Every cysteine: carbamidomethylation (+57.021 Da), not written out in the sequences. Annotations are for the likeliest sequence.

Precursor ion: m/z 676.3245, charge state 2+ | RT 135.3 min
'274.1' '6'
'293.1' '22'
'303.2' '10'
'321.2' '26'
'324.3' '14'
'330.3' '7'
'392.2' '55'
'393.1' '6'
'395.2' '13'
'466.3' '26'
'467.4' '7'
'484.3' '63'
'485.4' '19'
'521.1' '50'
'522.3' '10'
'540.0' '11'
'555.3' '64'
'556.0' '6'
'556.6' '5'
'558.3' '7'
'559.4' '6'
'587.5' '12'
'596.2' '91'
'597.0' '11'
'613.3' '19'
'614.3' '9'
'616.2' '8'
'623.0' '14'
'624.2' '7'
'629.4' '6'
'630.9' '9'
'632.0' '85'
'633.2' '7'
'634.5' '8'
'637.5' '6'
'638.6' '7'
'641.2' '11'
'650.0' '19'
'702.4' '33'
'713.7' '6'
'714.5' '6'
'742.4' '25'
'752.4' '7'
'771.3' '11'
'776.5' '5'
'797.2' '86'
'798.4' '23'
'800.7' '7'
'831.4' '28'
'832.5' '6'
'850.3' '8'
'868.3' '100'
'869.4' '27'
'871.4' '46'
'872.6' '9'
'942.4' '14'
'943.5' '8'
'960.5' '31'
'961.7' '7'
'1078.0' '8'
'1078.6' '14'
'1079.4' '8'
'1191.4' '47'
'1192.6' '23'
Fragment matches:
274.1	y3
484.3	y5
555.3	y6
702.4	y7
831.4	y8
960.5	y9
321.2	b2
392.2	b3
521.1	b4
650.0	b5
797.2	b6
868.3	b7
1078.6	b9
1191.4	b10
466.3	y5-H2O
942.4	y9-H2O
303.2	b2-H2O
850.3	b7-H2O
293.1	a2
393.1	b3 M+1
467.4	y5-H2O M+1
485.4	y5 M+1
522.3	b4 M+1
798.4	b6 M+1
832.5	y8 M+1
869.4	b7 M+1
943.5	y9-H2O M+1
961.7	y9 M+1
1079.4	b9 M+1
Interpretation: (ac)-DYAEEFAPIIAA
Reliability: 90%
Next best: none
PTMs: acetylation on the N-terminus; Molecular formula: C63H90N12O21; Precursor error: +0.1 ppm; Explained intensity: 61%; Measured neutral mass: 1350.634 Da; Order taken from the database: D1-Y2, P8-I9

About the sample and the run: Organism of origin: Schizosaccharomyces pombe OY26. The sample: strain: oy26; material: whole cell lysate; extract: in-gel digest with AspN. Protease: Asp-N. The fragmentation method was CID, and the measurements were made on LTQ Orbitrap Elite. Fragment masses are of low resolution, good to about 0.5 m/z.